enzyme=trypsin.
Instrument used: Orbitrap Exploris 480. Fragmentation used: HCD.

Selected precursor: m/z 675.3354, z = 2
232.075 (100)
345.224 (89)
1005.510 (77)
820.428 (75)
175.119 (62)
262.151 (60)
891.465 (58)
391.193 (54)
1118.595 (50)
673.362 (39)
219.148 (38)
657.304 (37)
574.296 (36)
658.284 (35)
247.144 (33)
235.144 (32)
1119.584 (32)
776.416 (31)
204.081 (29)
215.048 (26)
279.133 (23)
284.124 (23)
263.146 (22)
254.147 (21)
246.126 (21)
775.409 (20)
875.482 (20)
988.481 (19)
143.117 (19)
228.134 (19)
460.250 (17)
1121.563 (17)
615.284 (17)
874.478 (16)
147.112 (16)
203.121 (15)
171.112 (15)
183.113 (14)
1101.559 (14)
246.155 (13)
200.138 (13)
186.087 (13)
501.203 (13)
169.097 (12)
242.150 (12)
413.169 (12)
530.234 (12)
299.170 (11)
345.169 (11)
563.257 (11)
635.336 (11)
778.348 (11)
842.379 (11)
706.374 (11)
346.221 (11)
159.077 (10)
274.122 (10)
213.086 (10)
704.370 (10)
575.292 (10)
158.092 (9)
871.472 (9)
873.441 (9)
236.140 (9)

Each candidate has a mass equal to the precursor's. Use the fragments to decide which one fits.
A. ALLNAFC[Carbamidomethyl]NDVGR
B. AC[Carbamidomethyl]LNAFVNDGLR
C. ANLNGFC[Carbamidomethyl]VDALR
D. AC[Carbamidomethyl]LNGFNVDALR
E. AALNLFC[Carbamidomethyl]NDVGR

B, AC[Carbamidomethyl]LNAFVNDGLR. Matched b and y ions stand at 1 for A, 11 for B, 3 for C, 5 for D and 1 for E.

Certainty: 0.99
Interpreted peaks: 143.117 -> int GL-CO; 158.092 -> y1-NH3; 171.112 -> int GL; 175.119 -> y1; 186.087 -> int NA; 200.138 -> int LN-CO; 204.081 -> a2; 219.148 -> int FV-CO; 228.134 -> int LN; 232.075 -> b2; 246.126 -> int C[Carbamidomethyl]L-CO; 247.144 -> int FV; 274.122 -> int C[Carbamidomethyl]L; 299.170 -> int LNA; 345.224 -> y3; 460.250 -> y4; 530.234 -> b5; 574.296 -> y5; 673.362 -> y6; 820.428 -> y7; 891.465 -> y8; 988.481 -> y9-NH3; 1005.510 -> y9; 1101.559 -> y10-NH3; 1118.595 -> y10